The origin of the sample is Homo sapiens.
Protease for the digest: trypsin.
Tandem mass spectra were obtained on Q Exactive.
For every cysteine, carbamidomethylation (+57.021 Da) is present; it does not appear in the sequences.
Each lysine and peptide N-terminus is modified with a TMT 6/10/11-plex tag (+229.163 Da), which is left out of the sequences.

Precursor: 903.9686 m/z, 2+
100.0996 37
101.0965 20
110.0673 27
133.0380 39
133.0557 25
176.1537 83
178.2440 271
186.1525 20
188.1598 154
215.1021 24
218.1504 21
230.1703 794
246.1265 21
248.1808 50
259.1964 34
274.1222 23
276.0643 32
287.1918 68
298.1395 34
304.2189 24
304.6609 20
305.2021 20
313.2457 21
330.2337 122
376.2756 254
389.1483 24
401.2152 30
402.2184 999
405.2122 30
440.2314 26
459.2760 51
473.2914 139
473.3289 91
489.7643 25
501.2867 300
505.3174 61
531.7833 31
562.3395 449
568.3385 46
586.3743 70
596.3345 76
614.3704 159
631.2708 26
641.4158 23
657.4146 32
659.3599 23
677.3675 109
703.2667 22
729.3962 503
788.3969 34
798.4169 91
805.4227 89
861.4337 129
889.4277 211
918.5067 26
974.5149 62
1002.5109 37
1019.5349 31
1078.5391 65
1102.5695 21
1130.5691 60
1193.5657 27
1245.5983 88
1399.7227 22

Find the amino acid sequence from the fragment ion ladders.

Given a precursor m/z of 903.9686 and a charge of 2+, the neutral mass equals 1805.923 Da.

y-ion ladder, read starting at the C-terminus, from H2O plus a proton (19.018):
y1 376.2756: +357.2578 = K(+229.16)
y2 505.3174: +129.0418 = E
y3 562.3395: +57.0221 = G
y4 677.3675: +115.0280 = D
y5 805.4227: +128.0552 = Q
y6 918.5067: +113.0840 = L/I
y7 1078.5391: +160.0324 = C(+57.02)
y8 1193.5657: +115.0266 = D
MH+ - last y ion: 613.36 = a stretch of undetermined residues

Take a proton (1.007) as the start and read the b series from the N-terminus:
b1 287.1918: +286.1845 = G with the terminal +229.16
b2 402.2184: +115.0266 = D
b3 501.2867: +99.0683 = V
b4 614.3704: +113.0837 = L/I
b5 729.3962: +115.0258 = D
b6 889.4277: +160.0315 = C(+57.02)
b7 1002.5109: +113.0832 = L/I
b8 1130.5691: +128.0582 = Q
b9 1245.5983: +115.0292 = D
Going from the last b ion to the whole peptide (MH+ minus water): 543.32 = a mass that would fit K(+229.16) + W

The spectrum matches GDVLDCLQDGEK, whose calculated mass is 1805.924 Da. Telling L from I takes more than these masses.

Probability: 99%
Peak annotations: 376.2756 -> y1 | 505.3174 -> y2 | 562.3395 -> y3 | 677.3675 -> y4 | 805.4227 -> y5 | 918.5067 -> y6 | 1078.5391 -> y7 | 1193.5657 -> y8 | 287.1918 -> b1 | 402.2184 -> b2 | 501.2867 -> b3 | 614.3704 -> b4 | 729.3962 -> b5 | 889.4277 -> b6 | 1002.5109 -> b7 | 1130.5691 -> b8 | 1245.5983 -> b9 | 659.3599 -> y4-H2O | 788.3969 -> y5-NH3 | 259.1964 -> a1 | 473.2914 -> a3 | 586.3743 -> a4 | 861.4337 -> a6 | 974.5149 -> a7 | 1102.5695 -> a8 | 215.1021 -> internal-DV | 246.1265 -> internal-CL-CO | 274.1222 -> internal-CL | 276.0643 -> internal-DC | 389.1483 -> internal-LDC | 230.1703 -> whole tag